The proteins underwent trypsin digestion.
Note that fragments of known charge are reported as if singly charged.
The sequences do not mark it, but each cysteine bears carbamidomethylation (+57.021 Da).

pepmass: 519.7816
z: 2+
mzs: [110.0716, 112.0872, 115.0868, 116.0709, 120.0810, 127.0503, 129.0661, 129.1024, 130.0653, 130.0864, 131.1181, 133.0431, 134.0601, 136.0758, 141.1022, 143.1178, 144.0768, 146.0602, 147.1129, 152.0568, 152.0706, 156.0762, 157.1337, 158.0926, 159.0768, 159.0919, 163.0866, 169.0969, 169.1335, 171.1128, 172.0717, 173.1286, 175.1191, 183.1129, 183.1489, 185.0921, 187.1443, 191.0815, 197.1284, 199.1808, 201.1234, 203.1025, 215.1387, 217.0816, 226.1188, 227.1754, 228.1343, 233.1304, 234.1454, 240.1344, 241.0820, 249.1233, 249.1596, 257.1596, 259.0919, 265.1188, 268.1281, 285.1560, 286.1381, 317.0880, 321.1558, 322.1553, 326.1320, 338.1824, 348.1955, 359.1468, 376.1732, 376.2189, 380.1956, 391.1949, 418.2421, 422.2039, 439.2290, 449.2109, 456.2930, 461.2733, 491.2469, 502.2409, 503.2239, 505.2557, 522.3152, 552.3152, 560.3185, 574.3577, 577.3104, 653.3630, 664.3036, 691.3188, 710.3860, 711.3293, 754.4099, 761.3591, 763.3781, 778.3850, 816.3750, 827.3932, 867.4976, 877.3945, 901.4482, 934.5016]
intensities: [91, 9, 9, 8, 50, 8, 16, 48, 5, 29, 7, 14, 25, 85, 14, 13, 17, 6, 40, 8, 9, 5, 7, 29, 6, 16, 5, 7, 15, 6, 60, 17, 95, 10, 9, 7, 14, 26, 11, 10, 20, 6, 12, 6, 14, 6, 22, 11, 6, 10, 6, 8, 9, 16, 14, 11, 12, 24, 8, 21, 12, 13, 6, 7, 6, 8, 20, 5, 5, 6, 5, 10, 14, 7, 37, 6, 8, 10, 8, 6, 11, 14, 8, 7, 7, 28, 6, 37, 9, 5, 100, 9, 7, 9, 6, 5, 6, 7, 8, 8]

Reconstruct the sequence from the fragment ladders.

The precursor's neutral mass is 1037.549 Da, given m/z 519.7816 and charge 2+.

From the C-terminus, the y series, with water plus one proton (19.018) as its origin:
y1 175.1191: +156.1013 = R
y2 338.1824: +163.0633 = Y
y3 439.2290: +101.0466 = T
y4 552.3152: +113.0862 = L/I
y5 653.3630: +101.0478 = T
y6 754.4099: +101.0469 = T
y7 867.4976: +113.0877 = L/I
From the last y ion to the whole peptide (MH+): 171.06 = a mass that would fit G + N

b ladder, starting at 1.007 for a proton, read from the N-terminus:
b2 172.0717: +171.0644 = a mass that would fit G + N
b3 285.1560: +113.0843 = L/I

The steps fix <171.0644>LTTLTYR, where a mass stands for residues that they leave open. Leu and Ile weigh the same, so both are written L.

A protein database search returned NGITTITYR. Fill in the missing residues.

NG accounts for the 171.0644 gap (calc. 171.064).
The peptide's calculated mass is 1037.551 Da.

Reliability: high
Fragment ions: 175.1191 y1; 338.1824 y2; 439.2290 y3; 552.3152 y4; 653.3630 y5; 754.4099 y6; 867.4976 y7; 172.0717 b2; 285.1560 b3; 158.0926 y1-NH3; 321.1558 y2-NH3; 422.2039 y3-NH3; 268.1281 b3-NH3; 144.0768 a2; 257.1596 a3; 112.0872 R-NH3 immonium; 136.0758 Y immonium